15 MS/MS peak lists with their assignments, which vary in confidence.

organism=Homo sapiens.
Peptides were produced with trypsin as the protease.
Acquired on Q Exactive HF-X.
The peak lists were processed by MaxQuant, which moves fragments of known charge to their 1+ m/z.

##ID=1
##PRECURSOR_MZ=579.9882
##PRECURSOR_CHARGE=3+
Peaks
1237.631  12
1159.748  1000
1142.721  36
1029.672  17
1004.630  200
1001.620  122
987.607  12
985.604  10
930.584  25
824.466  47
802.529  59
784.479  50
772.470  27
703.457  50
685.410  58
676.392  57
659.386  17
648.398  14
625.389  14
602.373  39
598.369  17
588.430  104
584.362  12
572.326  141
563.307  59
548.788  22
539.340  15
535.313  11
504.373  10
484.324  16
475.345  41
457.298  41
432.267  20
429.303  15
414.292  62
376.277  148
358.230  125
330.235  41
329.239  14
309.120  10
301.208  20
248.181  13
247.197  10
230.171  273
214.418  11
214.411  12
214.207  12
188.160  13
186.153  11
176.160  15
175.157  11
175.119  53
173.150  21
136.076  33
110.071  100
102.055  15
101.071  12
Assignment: [TMT6plex]-TTMIHTPENPVIR
Chance of being right: 85%
Chemical formula: C73[13C]4H129N20[15N]O22S; Bonds covered: 7 of 12
Fragment ions: y1 at 175.119, y4 at 484.324, y5 at 598.369, y7 at 824.466, b2 at 432.267, b3 at 563.307, b4 at 676.392, a3 at 535.313, a4 at 648.398, immonium E at 102.055, immonium H at 110.071, whole tag at 230.171

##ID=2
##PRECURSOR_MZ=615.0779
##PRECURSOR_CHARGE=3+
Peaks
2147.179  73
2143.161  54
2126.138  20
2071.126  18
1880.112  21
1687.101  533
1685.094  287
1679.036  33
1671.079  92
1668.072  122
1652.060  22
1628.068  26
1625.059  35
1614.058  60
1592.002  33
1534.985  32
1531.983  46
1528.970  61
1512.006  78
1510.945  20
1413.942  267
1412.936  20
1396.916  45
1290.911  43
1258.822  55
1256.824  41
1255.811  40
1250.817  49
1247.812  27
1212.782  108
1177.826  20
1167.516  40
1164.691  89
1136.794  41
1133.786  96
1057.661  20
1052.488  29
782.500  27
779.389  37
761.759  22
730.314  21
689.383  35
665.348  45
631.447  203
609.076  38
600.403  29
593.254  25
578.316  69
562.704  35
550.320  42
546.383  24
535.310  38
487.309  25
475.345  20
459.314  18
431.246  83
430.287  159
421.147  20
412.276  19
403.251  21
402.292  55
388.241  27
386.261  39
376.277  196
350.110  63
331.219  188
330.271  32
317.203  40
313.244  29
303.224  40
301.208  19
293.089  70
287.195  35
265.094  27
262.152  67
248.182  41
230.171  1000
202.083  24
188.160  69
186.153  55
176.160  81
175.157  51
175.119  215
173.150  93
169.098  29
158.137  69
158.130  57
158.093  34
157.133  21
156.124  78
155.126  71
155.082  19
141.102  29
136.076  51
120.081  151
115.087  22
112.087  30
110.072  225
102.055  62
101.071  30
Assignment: [TMT6plex]-TVPVK[TMT6plex]IDK[TMT6plex]VR as its M+1 isotope
Chance of being right: 50%
Fragment ions: y1 at 175.119, y3 at 631.447, y8 at 1412.936, y9 at 1512.006, b1 at 331.219, b2 at 430.287, y1-NH3 at 158.093, y6-NH3++ at 600.403, b2-H2O at 412.276, a1 at 303.224, a2 at 402.292, immonium R-NH3 at 112.087, whole tag at 230.171, y8 M+1 at 1413.942

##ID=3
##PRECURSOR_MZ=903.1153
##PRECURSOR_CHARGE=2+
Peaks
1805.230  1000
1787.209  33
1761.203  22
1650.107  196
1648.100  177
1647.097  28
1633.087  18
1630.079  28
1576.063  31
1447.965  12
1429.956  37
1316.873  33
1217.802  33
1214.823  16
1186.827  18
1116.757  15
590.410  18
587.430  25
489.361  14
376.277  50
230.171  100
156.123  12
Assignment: [TMT6plex]-K[TMT6plex]GK[TMT6plex]NVTLK[TMT6plex] as its M+1 isotope
Chance of being right: 85%
Chemical formula: C71[13C]16H154N16[15N]4O19; Bonds covered: 4 of 7
Fragment ions: y1 at 376.277, y2 at 489.361, y3 at 590.410, y7 at 1217.802, b1 at 587.430, b5 at 1214.823, a5 at 1186.827, whole tag at 230.171

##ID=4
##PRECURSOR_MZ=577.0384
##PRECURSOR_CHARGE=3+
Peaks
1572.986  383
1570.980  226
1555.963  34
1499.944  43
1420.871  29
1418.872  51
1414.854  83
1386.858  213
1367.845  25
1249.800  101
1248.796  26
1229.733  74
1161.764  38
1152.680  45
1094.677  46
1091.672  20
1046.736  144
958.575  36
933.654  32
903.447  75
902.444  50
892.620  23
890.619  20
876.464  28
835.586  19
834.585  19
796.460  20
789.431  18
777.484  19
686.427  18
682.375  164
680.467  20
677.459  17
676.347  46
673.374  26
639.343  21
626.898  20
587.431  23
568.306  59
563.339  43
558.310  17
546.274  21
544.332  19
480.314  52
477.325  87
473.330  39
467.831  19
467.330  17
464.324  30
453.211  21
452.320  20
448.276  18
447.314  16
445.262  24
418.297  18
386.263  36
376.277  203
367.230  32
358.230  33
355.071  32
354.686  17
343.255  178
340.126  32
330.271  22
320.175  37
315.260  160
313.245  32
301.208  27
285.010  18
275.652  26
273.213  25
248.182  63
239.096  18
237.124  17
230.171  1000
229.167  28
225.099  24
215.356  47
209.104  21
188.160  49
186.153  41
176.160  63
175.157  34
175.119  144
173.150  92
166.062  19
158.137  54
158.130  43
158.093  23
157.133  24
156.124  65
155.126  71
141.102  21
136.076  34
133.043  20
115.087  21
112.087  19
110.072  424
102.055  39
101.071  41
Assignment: [TMT6plex]-IHSDIVK[TMT6plex]TK[TMT6plex] as its M+1 isotope
Chance of being right: 99%
Chemical formula: C70[13C]12H141N16[15N]3O20; Bonds covered: 8 of 8
Fragment ions: y1 at 376.277, y2 at 477.325, y3 at 834.585, y4 at 933.654, y4++ at 467.330, y5 at 1046.736, y6 at 1161.764, y7 at 1248.796, b1 at 343.255, b2 at 480.314, b4 at 682.375, y8-H2O at 1367.845, a1 at 315.260, a2 at 452.320, int(HSD) at 340.126, int(HSDI) at 453.211, immonium H at 110.072, whole tag at 230.171, y4++ M+1 at 467.831, y3 M+1 at 835.586, y7 M+1 at 1249.800

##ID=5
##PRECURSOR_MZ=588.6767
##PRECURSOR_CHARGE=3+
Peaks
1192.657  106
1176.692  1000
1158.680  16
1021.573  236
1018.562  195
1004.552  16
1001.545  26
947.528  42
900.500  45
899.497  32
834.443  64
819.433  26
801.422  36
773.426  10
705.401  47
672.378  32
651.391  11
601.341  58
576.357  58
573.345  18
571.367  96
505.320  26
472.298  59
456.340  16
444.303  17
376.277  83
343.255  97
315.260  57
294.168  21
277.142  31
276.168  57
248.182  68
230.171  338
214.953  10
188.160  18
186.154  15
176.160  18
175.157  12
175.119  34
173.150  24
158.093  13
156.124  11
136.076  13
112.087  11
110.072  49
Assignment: [TMT6plex]-LLDHRPVIQGETR as its M+1 isotope
Chance of being right: 99%
Chemical formula: C74[13C]4H132N23[15N]O22; Bonds covered: 6 of 12
Fragment ions: y1 at 175.119, y2 at 276.168, y8 at 899.497, y10 at 1192.657, b1 at 343.255, b2 at 456.340, b3 at 571.367, y1-NH3 at 158.093, a1 at 315.260, immonium H at 110.072, immonium R-NH3 at 112.087, whole tag at 230.171, y8 M+1 at 900.500

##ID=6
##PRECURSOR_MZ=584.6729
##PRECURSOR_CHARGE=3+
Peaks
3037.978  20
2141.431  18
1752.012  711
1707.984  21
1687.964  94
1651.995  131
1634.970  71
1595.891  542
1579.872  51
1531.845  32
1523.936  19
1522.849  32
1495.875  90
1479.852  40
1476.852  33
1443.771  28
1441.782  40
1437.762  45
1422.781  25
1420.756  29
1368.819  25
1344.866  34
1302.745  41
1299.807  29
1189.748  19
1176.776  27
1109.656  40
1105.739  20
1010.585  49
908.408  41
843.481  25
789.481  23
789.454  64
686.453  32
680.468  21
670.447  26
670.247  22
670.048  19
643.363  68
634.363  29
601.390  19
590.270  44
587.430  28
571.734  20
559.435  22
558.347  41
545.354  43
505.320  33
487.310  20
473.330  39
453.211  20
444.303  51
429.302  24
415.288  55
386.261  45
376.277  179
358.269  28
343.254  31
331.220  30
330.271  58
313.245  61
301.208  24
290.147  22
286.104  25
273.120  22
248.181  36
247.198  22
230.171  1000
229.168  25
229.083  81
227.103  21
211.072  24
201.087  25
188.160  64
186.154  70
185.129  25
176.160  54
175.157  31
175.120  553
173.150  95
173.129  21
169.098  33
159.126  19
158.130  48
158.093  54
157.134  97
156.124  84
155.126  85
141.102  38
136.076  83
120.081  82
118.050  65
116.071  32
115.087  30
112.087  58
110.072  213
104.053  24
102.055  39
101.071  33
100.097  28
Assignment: [TMT6plex]-QGK[Succinyl]VTVK[TMT6plex]YDR
Chance of being right: 35%
Fragment ions: y1 at 175.120, y2 at 290.147, y3 at 453.211, y6 at 1010.585, y7 at 1109.656, b3 at 643.363, b5 at 843.481, b7 at 1299.807, b9++ at 789.454, y1-NH3 at 158.093, y2-NH3 at 273.120, precursor at 1752.012, immonium Q at 101.071, immonium R-NH3 at 112.087, immonium Y at 136.076, whole tag at 230.171

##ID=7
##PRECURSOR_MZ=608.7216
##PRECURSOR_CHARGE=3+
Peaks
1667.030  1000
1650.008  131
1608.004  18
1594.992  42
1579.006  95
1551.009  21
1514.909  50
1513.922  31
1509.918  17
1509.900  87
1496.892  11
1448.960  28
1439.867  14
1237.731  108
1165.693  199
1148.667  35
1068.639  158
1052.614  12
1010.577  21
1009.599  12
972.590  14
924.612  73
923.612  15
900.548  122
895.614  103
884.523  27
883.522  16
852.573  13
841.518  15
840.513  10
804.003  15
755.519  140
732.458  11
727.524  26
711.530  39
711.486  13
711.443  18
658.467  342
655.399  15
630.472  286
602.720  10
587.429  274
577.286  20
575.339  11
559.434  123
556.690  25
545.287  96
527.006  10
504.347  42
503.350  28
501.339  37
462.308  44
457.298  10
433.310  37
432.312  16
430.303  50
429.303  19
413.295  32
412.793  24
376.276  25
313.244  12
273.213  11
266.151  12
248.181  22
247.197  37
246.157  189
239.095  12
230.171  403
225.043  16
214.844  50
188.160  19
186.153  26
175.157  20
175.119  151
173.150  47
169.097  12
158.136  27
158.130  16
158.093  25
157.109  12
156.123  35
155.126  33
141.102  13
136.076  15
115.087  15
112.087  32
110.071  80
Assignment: [TMT6plex]-K[TMT6plex]APPAPAK[TMT6plex]EAR as its M+1 isotope
Chance of being right: 99%
Chemical formula: C74[13C]12H146N19[15N]3O20; Bonds covered: 9 of 10
Fragment ions: y1 at 175.119, y2 at 246.157, y4 at 732.458, y6 at 900.548, y8 at 1068.639, y9 at 1165.693, b1 at 587.429, b2 at 658.467, b3 at 755.519, b4 at 852.573, b5 at 923.612, b5++ at 462.308, b8 at 1448.960, y1-H2O at 157.109, y1-NH3 at 158.093, y6-NH3 at 883.522, y9-NH3 at 1148.667, a1 at 559.434, a2 at 630.472, a3 at 727.524, a5 at 895.614, int(APP) at 266.151, int(PAK[TMT6plex]E) at 655.399, immonium R-NH3 at 112.087, whole tag at 230.171, y6-NH3 M+1 at 884.523, b5 M+1 at 924.612

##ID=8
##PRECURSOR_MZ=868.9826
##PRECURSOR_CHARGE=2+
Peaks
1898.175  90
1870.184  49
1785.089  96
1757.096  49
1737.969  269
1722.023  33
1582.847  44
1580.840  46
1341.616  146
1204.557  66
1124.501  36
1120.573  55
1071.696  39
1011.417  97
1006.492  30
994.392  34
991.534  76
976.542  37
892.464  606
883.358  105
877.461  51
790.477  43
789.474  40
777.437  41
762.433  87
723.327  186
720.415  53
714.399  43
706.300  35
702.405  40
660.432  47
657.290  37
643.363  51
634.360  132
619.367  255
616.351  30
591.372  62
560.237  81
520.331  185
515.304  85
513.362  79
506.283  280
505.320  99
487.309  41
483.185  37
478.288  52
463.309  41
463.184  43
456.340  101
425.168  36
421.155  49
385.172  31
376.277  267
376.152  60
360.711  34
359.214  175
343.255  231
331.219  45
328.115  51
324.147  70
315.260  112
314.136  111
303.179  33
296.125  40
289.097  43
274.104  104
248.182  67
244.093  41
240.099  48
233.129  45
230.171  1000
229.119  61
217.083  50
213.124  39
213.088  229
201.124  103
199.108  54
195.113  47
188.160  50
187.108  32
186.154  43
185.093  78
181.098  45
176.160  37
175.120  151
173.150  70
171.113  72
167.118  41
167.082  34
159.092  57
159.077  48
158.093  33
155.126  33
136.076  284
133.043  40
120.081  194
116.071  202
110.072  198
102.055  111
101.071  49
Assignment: [TMT6plex]-LLGFEAN[Deamidated]GANGSK[TMT6plex]
Chance of being right: 95%
Chemical formula: C71[13C]8H127N17[15N]2O24; Bonds covered: 10 of 12
Fragment ions: y1 at 376.277, y2 at 463.309, y3 at 520.331, y6 at 762.433, y7 at 877.461, b1 at 343.255, b2 at 456.340, b3 at 513.362, b4 at 660.432, b5 at 789.474, a1 at 315.260, immonium E at 102.055, immonium F at 120.081, whole tag at 230.171

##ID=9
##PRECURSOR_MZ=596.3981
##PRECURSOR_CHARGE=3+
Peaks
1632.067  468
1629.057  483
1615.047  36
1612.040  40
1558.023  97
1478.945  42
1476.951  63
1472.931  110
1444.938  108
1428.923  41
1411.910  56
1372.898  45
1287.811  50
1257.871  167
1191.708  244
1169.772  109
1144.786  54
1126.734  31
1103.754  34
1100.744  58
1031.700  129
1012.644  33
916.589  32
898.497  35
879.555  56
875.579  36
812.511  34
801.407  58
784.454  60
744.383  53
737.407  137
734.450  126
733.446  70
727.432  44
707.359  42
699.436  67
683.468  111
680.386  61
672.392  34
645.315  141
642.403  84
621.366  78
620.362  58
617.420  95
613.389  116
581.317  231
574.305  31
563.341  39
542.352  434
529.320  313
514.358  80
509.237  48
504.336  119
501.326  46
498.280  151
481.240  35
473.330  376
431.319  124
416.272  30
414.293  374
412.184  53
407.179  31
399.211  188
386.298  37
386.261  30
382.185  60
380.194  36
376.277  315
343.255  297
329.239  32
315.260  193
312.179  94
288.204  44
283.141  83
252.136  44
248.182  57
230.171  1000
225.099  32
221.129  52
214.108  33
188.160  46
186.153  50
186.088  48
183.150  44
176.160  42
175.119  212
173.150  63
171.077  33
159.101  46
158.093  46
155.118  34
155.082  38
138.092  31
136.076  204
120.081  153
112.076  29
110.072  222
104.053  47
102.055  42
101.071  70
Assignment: [TMT6plex]-LADLLGK[TMT6plex]IQK[TMT6plex] as its M+1 isotope
Chance of being right: 99%
Chemical formula: C74[13C]12H151N16[15N]3O20; Bonds covered: 9 of 9
Fragment ions: y1 at 376.277, y2 at 504.336, y3 at 617.420, y5 at 1031.700, y6 at 1144.786, y7 at 1257.871, y8 at 1372.898, b1 at 343.255, b2 at 414.293, b3 at 529.320, b4 at 642.403, b6 at 812.511, b7 at 1169.772, a1 at 315.260, a2 at 386.298, a3 at 501.326, immonium Q at 101.071, whole tag at 230.171

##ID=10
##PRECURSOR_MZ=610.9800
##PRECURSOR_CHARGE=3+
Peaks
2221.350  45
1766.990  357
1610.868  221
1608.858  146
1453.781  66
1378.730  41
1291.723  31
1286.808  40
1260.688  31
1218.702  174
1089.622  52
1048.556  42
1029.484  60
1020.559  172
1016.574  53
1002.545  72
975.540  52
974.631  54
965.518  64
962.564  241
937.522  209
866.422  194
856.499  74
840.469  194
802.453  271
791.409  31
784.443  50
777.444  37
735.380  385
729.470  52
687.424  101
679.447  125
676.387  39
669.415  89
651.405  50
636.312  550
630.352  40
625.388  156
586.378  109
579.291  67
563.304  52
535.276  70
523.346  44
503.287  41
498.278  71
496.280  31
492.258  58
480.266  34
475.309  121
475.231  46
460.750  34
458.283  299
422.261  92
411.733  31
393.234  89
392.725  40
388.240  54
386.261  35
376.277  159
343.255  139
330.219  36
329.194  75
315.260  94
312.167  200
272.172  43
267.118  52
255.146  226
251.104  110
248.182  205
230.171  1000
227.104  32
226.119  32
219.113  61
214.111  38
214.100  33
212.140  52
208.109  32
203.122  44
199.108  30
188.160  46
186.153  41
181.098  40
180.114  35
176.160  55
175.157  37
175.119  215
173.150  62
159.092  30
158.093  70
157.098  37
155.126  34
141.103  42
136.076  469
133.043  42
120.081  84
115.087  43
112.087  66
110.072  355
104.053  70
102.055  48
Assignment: IDK[TMT6plex]TDYMVGSYGPR
Chance of being right: 99%
Chemical formula: C78[13C]4H128N19[15N]O25S; Bonds covered: 11 of 13
Fragment ions: y1 at 175.119, y2 at 272.172, y3 at 329.194, y4 at 492.258, y5 at 579.291, y6 at 636.312, y7 at 735.380, y8 at 866.422, y9 at 1029.484, b3 at 586.378, b4 at 687.424, b5 at 802.453, b6 at 965.518, y1-NH3 at 158.093, y2-NH3 at 255.146, y3-NH3 at 312.167, y4-NH3 at 475.231, b4-H2O at 669.415, b5-H2O at 784.443, b5-H2O++ at 392.725, a6 at 937.522, immonium M at 104.053, immonium R-NH3 at 112.087, immonium Y at 136.076, whole tag at 230.171

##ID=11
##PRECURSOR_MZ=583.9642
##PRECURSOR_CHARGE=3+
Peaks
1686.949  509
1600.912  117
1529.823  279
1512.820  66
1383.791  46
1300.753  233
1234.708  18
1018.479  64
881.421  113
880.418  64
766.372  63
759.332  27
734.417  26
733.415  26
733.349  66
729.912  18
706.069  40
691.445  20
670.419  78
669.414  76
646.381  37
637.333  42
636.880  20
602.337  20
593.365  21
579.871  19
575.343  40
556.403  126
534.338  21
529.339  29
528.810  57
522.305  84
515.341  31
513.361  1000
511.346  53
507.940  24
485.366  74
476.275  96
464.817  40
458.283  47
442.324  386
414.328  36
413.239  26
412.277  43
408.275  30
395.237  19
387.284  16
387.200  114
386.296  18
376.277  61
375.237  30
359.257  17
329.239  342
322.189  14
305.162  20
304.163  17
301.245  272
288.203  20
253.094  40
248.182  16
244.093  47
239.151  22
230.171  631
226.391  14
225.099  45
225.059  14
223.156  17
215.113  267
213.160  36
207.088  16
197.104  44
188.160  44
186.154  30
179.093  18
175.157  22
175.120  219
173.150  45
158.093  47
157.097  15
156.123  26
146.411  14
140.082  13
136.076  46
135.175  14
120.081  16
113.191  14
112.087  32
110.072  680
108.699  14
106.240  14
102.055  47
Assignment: [TMT6plex]-VM[Oxidation]VASHNEDTVRF
Chance of being right: 98%
Chemical formula: C72[13C]4H121N20[15N]O24S; Bonds covered: 10 of 12
Fragment ions: y2 at 322.189, y4 at 522.305, y5 at 637.333, y6 at 766.372, y7 at 880.418, b1 at 329.239, b2 at 476.275, b3 at 575.343, b4 at 646.381, b5 at 733.415, y2-NH3 at 305.162, b2-CH4SO at 412.277, b3-CH4SO at 511.346, b5-CH4SO at 669.414, a1 at 301.245, immonium E at 102.055, immonium H at 110.072, immonium R-NH3 at 112.087, immonium F at 120.081, whole tag at 230.171

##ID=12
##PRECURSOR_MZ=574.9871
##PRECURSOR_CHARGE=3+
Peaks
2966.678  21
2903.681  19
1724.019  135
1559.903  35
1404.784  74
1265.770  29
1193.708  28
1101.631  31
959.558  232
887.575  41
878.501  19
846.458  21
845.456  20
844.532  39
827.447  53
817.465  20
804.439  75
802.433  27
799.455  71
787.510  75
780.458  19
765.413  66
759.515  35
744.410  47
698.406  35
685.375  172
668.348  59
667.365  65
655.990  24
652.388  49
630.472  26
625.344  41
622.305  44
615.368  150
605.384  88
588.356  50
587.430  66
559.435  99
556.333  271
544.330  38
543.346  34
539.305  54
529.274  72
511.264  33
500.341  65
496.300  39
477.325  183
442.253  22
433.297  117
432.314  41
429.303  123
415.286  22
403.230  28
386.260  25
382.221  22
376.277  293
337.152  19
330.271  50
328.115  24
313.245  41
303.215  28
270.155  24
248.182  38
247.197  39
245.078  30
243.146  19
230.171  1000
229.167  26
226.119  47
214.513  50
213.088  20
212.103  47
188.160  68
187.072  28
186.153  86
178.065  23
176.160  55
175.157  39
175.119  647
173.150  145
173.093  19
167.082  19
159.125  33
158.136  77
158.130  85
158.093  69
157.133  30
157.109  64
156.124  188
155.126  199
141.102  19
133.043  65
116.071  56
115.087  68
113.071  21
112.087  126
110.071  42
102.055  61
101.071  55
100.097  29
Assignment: K[TMT6plex]AADETLC[Carbamidomethyl]QTK[TMT6plex]
Chance of being right: 98%
Chemical formula: C67[13C]8H129N17[15N]2O24S; Bonds covered: 9 of 10
Fragment ions: y1 at 376.277, y2 at 477.325, y3 at 605.384, y4 at 765.413, y5 at 878.501, b2 at 429.303, b3 at 500.341, b4 at 615.368, b5 at 744.410, b6 at 845.456, y3-NH3 at 588.356, b6-H2O at 827.447, a1 at 330.271, a6 at 817.465, immonium Q at 101.071, immonium E at 102.055, immonium C(cam) at 133.043, whole tag at 230.171, b6 M+1 at 846.458

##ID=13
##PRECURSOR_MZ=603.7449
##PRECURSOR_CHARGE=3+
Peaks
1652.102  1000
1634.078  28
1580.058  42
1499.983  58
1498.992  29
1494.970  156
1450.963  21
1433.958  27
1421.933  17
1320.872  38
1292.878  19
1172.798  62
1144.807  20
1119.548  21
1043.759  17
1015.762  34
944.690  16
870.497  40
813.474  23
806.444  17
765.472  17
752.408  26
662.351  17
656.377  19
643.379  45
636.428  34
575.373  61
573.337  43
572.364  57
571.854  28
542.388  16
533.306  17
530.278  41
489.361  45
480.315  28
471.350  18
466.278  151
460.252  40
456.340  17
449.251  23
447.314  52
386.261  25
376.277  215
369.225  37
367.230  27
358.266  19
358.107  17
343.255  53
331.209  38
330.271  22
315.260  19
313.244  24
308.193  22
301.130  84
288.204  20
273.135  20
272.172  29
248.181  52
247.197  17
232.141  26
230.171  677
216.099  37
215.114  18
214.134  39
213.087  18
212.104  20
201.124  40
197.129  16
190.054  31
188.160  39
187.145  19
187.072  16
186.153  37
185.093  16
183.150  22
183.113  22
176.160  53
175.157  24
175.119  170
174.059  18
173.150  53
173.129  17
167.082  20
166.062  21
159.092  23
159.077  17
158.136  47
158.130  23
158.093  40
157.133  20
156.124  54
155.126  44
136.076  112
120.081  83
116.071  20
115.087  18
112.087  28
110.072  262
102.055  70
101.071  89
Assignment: [TMT6plex]-K[TMT6plex]K[TMT6plex]VEFLK[TMT6plex] as its M+1 isotope
Chance of being right: 80%
Fragment ions: y1 at 376.277, y2 at 489.361, y3 at 636.428, y4 at 765.472, b2 at 944.690, b3 at 1043.759, b4 at 1172.798, y1-H2O at 358.266, y2-H2O at 471.350, a3 at 1015.762, a4 at 1144.807, immonium E at 102.055, immonium F at 120.081, whole tag at 230.171

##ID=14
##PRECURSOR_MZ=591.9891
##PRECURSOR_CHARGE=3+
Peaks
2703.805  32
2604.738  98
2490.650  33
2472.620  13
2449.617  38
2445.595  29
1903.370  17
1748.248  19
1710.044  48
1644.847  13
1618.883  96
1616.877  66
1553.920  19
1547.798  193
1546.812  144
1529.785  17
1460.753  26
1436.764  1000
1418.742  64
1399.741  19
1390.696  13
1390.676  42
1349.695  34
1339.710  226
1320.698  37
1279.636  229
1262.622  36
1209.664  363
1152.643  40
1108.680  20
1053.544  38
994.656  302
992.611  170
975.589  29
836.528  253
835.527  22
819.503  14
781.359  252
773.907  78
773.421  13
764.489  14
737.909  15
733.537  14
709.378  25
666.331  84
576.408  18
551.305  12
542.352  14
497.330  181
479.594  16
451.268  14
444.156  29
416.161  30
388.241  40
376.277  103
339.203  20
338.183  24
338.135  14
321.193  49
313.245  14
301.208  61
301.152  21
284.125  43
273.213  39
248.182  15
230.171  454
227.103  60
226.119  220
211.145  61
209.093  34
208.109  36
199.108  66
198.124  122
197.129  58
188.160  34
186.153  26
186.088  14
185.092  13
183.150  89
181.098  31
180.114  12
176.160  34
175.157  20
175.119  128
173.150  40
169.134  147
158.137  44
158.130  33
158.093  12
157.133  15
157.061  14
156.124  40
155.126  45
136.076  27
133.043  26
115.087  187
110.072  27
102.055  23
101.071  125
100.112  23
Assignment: LPQPEGC[Carbamidomethyl]PSK[TMT6plex]LYR
Chance of being right: 99%
Chemical formula: C76[13C]4H129N20[15N]O22S; Bonds covered: 8 of 12
Fragment ions: y1 at 175.119, y2 at 338.183, y3 at 451.268, y6 at 992.611, y7 at 1152.643, y8 at 1209.664, b2 at 211.145, b3 at 339.203, y1-NH3 at 158.093, y6-NH3 at 975.589, y9-H2O at 1320.698, y10-H2O++ at 709.378, y11-NH3++ at 773.907, b3-H2O at 321.193, a2 at 183.150, int(PEG) at 284.125, int(PEGC[Carbamidomethyl]) at 444.156, int(PSK[TMT6plex]) at 542.352, immonium Q at 101.071, immonium E at 102.055, immonium C(cam) at 133.043, immonium Y at 136.076, whole tag at 230.171

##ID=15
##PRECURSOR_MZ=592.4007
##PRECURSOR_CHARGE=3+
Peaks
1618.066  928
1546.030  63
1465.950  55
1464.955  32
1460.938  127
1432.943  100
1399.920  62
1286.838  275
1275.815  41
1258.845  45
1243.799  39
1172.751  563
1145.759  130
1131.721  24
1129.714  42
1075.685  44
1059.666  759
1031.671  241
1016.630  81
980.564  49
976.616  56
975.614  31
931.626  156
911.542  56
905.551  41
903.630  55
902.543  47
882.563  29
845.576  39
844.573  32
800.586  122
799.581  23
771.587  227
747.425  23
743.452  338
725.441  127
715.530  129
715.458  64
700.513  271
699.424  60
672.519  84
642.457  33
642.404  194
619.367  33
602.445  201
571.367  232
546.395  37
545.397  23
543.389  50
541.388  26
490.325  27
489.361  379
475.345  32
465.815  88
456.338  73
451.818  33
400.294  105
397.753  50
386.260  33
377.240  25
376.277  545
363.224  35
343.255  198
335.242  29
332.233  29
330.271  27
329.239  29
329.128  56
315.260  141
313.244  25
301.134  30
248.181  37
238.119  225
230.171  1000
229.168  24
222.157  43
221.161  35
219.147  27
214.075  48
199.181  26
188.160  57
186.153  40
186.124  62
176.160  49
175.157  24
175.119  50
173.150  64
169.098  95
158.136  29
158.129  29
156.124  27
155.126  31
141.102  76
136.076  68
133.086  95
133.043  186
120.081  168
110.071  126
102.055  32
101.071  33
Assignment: [TMT6plex]-IK[TMT6plex]VMELLLK[TMT6plex] as its M+1 isotope
Chance of being right: 99%
Chemical formula: C75[13C]12H155N14[15N]3O18S; Bonds covered: 8 of 8
Fragment ions: y1 at 376.277, y2 at 489.361, y3 at 602.445, y4 at 715.530, y5 at 844.573, y6 at 975.614, b1 at 343.255, b2 at 700.513, b3 at 799.581, b3++ at 400.294, b4++ at 465.815, b5 at 1059.666, b6 at 1172.751, a1 at 315.260, a2 at 672.519, a3 at 771.587, a5 at 1031.671, immonium E at 102.055, whole tag at 230.171, b3 M+1 at 800.586, y5 M+1 at 845.576, y6 M+1 at 976.616